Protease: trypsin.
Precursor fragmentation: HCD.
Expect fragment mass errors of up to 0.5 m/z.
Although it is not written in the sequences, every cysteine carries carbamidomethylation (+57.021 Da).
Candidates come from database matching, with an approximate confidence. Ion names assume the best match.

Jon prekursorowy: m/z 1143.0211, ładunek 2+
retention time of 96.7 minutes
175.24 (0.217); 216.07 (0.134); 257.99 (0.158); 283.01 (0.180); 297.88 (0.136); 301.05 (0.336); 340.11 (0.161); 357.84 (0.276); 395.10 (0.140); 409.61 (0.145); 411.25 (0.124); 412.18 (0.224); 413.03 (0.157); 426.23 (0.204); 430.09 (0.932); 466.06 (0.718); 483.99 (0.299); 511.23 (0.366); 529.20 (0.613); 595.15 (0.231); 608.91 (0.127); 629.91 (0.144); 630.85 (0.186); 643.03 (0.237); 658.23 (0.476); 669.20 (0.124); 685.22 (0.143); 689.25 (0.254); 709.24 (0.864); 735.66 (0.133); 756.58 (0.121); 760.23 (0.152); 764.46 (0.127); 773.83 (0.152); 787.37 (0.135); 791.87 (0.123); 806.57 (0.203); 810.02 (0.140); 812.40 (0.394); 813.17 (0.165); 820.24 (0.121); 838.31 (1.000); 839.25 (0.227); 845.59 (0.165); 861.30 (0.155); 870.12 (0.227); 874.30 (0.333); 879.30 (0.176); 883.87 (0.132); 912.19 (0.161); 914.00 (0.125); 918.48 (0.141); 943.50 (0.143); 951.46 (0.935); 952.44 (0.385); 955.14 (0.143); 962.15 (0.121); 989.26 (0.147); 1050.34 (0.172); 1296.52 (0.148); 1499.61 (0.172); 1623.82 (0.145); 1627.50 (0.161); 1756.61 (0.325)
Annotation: 466.06 y4, 595.15 y5, 709.24 y6, 838.31 y7, 951.46 y8, 1050.34 y9, 1296.52 y11, 1756.61 y15, 301.05 b3, 430.09 b4, 529.20 b5, 658.23 b6, 787.37 b7, 874.30 b8, 989.26 b9, 820.24 y7-H2O, 283.01 b3-H2O, 412.18 b4-H2O, 511.23 b5-H2O, 839.25 y7 iso1, 952.44 y8 iso1
Sequence: DGQEVEESDFVVLENEGPHR (secure, 99%)
Mods: none
Calculated mass: 2284.0244 Da
Error: +1.4 ppm
Explained intensity: 55%
Bond coverage: 13 of 19
Measured neutral mass: 2284.028 Da